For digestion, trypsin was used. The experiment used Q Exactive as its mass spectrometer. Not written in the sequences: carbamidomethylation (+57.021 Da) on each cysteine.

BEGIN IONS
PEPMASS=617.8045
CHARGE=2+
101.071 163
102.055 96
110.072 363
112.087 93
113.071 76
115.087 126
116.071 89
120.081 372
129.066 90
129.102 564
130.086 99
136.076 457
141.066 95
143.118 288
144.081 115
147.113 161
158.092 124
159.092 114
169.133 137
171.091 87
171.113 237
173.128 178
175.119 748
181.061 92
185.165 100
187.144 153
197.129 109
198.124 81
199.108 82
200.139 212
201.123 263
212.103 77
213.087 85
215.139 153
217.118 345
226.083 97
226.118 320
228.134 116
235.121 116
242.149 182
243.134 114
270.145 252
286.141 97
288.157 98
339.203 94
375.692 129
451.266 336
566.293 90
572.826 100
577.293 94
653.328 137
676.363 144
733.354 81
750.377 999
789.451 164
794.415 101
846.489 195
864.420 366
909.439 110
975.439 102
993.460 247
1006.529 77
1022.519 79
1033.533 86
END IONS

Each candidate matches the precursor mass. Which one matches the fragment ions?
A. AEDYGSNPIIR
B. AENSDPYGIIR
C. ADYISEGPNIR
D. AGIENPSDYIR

It is D, AGIENPSDYIR. Compare the matched b and y ions: 1 for A, 1 for B, 1 for C and 10 for D.

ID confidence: 99%
Ions assigned: 175.12 y1; 451.27 y3; 566.29 y4; 653.33 y5; 750.38 y6; 375.69 y6(2+); 864.42 y7; 993.46 y8; 129.07 b2; 242.15 b3; 158.09 y1-NH3; 733.35 y6-NH3; 101.07 a2; 102.06 E immonium; 112.09 R-NH3 immonium; 136.08 Y immonium